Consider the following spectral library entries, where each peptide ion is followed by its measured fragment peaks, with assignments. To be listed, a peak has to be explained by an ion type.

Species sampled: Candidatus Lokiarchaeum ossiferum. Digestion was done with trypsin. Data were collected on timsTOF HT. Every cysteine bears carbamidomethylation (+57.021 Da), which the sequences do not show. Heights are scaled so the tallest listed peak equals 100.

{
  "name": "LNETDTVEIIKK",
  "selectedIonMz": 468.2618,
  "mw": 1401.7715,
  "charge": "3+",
  "mz_array": [630.420, 657.274, 579.321, 645.344, 945.552, 637.337, 523.805, 729.487, 462.256, 573.252, 501.380, 588.327, 1046.602, 636.841, 407.262, 579.814, 388.288, 830.530],
  "intensity_array": [100, 52, 40, 29, 27, 25, 24, 23, 21, 20, 20, 19, 19, 19, 17, 16, 15, 15],
  "annotation": ["y5+", "b6-NH3+", "y10-H2O++", "y11++", "y8+", "y11-NH3++ isotope", "y9++", "y6+", "precursor-H2O+++", "b5+", "y4+", "y10++", "y9+", "y11-NH3++", "y7-NH3++", "y10-NH3++", "y3+", "y7+"]
}
Estimated probability: 99%

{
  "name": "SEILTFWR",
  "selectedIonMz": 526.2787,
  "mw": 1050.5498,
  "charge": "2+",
  "mz_array": [722.400, 609.315, 835.485, 946.512, 508.269, 361.203, 189.090, 305.162, 352.699],
  "intensity_array": [100, 70, 50, 7, 4, 4, 4, 4, 4],
  "annotation": ["y5+", "y4+", "y6+", "y7-H2O+", "y3+", "y2+", "a2+", "y4++", "y5-H2O++"]
}
Estimated probability: 99%

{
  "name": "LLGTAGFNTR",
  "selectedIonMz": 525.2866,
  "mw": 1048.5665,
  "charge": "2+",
  "mz_array": [823.406, 594.296, 665.336, 936.492, 805.399, 766.389, 537.276, 385.243, 227.172, 459.750, 403.201],
  "intensity_array": [100, 34, 28, 12, 11, 9, 4, 4, 3, 3, 2],
  "annotation": ["y8+", "y5+", "y6+", "y9+", "y8-H2O+", "y7+", "y4+", "b4+", "b2+", "y9-H2O++", "y8-H2O++"]
}
Estimated probability: 99%